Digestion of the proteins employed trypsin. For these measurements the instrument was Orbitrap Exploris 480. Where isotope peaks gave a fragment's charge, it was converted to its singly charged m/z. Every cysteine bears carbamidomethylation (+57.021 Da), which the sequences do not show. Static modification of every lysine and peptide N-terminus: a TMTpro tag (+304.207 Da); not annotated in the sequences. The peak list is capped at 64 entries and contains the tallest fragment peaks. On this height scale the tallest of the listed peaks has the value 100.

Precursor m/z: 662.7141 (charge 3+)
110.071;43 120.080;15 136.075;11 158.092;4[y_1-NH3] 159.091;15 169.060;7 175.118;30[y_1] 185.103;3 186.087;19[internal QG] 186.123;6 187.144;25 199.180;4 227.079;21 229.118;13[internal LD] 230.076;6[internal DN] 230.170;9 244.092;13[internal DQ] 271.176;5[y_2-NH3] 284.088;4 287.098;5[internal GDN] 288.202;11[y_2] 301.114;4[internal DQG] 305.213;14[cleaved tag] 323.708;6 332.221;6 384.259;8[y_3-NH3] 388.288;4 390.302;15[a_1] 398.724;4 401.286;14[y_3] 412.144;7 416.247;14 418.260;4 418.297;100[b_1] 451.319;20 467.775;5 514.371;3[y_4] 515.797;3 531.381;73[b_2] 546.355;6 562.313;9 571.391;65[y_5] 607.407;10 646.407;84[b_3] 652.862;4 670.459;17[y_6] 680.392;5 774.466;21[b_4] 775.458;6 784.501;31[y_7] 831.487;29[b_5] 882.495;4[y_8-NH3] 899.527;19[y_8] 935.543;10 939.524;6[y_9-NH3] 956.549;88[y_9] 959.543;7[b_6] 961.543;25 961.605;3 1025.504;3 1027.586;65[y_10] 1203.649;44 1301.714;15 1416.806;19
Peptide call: LLDQGQAGDNVGILLR (confidence 99%)
Mods: only the fixed ones | Explained intensity: 66% | Cleavages seen: 15 of 15 | Order not fixed by the main ion series: none